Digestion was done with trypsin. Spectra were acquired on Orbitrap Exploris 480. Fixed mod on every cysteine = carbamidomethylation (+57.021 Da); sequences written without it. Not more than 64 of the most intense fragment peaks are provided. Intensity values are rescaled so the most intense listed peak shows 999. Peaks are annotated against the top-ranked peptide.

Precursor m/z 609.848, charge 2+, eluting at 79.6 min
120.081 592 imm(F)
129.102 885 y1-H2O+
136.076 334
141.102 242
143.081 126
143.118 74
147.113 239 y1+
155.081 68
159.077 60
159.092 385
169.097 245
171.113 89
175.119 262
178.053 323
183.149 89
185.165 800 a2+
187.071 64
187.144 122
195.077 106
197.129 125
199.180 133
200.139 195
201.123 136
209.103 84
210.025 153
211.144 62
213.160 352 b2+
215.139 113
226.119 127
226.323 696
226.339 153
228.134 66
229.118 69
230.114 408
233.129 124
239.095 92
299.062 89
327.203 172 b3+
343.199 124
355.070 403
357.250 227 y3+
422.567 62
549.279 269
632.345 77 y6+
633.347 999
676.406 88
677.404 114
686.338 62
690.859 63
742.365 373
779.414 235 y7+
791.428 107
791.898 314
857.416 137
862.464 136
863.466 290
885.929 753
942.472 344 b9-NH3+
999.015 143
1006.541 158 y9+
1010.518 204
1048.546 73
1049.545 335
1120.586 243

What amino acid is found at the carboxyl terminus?
The residue is lysine (K).

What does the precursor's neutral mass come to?
By the relation M = (m/z − 1.00728) × 2, M is 1217.681 Da.

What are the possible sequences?
1) LVNIFSGMPLK (confidence 0.99)